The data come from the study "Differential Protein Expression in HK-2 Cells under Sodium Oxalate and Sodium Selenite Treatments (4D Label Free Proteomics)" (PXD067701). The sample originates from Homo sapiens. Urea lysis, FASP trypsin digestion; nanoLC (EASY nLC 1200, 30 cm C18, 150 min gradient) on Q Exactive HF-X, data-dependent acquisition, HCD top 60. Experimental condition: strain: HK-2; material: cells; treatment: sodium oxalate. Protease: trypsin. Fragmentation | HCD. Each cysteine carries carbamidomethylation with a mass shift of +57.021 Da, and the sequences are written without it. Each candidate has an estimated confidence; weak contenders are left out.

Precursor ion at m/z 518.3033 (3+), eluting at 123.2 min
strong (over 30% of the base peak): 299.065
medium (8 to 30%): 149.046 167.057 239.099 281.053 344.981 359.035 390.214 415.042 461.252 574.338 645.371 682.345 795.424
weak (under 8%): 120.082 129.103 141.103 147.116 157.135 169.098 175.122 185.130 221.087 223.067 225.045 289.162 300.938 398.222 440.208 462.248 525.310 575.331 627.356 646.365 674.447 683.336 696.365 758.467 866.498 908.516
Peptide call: VGGPEIELIAIATGGR, high, 99%
Mass error: +16.7 ppm; Cleavages seen: 9 of 15; Protein: T-complex protein 1 subunit epsilon (CCT5, P48643); Protein's organism: Homo sapiens; Measured neutral mass: 1551.888 Da; Cleavage: one end was not made by the enzyme; Residues whose order the peaks leave open: V1-E5, I6-E7
Assignments: a2 = 129.103, y1 = 175.122, y3 = 289.162, y4 = 390.214, b5 = 440.208, y5 = 461.252, y6 = 574.338, y7-H2O = 627.356, y7 = 645.371, b7 = 682.345, y8 = 758.467, b8 = 795.424, b9 = 908.516